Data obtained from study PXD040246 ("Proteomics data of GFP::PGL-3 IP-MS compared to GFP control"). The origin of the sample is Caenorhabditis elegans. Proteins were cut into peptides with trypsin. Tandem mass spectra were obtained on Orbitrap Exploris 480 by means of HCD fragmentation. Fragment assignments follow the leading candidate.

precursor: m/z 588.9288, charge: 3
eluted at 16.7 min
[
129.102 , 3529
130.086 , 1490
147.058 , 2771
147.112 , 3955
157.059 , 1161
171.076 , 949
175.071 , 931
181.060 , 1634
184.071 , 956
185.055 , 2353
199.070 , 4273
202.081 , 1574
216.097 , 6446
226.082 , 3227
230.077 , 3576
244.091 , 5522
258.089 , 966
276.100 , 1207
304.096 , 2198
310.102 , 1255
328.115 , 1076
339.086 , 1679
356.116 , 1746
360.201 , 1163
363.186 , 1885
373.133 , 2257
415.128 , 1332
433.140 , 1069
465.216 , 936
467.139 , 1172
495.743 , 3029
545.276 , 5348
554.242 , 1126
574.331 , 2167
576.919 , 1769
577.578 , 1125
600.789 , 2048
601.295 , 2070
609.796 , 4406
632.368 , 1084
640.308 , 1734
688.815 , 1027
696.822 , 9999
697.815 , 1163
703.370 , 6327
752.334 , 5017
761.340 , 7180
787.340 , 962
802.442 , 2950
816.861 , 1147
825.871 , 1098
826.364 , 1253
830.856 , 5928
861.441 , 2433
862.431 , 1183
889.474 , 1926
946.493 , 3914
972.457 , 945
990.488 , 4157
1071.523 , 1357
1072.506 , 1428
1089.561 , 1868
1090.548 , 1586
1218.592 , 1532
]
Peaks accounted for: 147.112 y1 +K | 363.186 y3 +SE | 632.368 y5 +RI | 861.441 y7 +ND | 990.488 y8 +E | 495.743 y8(2+) | 1089.561 y9 +V | 545.276 y9(2+) | 1218.592 y10 +E | 609.796 y10(2+) | 696.822 y11(2+) +C(pam) | 761.340 y12(2+) +E | 825.871 y13(2+) +E | 244.091 b2 +NE | 373.133 b3 +E | 129.102 y1-18 | 130.086 y1-17 | 972.457 y8-18 | 1071.523 y9-18 | 600.789 y10-18(2+) | 752.334 y12-18(2+) | 816.861 y13-18(2+) | 226.082 b2-18 | 216.097 a2 | 202.081 int ND-28 | 230.077 int ND | 276.100 int EC(pam)-28 | 304.096 int EC(pam) | 601.295 y10-18(2+) 13C
Proposed peptide: NEEC(pam)EVENDRISEK - 90%
Monoisotopic mass: 1763.7632 Da
Error: +0.8 ppm
Matched intensity: 58%
Bonds covered: 10 of 13
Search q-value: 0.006
Observed mass: 1763.765 Da
Residues whose order the peaks leave open: N8-D9, R10-I11, S12-E13